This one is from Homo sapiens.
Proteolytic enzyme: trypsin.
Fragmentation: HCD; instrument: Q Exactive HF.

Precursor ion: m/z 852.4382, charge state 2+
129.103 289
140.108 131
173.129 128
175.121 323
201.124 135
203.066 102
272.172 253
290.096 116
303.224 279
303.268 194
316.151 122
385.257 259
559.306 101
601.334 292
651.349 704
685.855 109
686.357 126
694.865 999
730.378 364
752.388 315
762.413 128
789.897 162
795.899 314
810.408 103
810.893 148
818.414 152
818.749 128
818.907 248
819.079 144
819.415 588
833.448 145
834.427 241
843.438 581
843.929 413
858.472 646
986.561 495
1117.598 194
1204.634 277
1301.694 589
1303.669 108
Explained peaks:
y1: 175.121
y2: 272.172
y3: 385.257
y5: 601.334
y6: 730.378
y7: 858.472
y8: 986.561
y9: 1117.598
y9 2+: 559.306
y10: 1204.634
y11: 1301.694
y11 2+: 651.349
y12 2+: 694.865
y13 2+: 752.388
y14 2+: 795.899
b2: 201.124
b3: 316.151
y12-H2O 2+: 685.855
y12-NH3 2+: 686.357
a2: 173.129
parent-H2O 2+: 843.438
parent-NH3 2+: 843.929
int. SD: 203.066
Peptide call: LSDSPSMKKESELPR
Certainty: 99%
Monoisotopic mass: 1702.8560 Da; Explained intensity: 70%; Cleavages seen: 13 of 14; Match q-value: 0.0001; Protein: Polymerase delta-interacting protein 3 (POLDIP3, Q9BY77); Precursor neutral mass: 1702.862 Da; Residues whose order the peaks leave open: S11-E12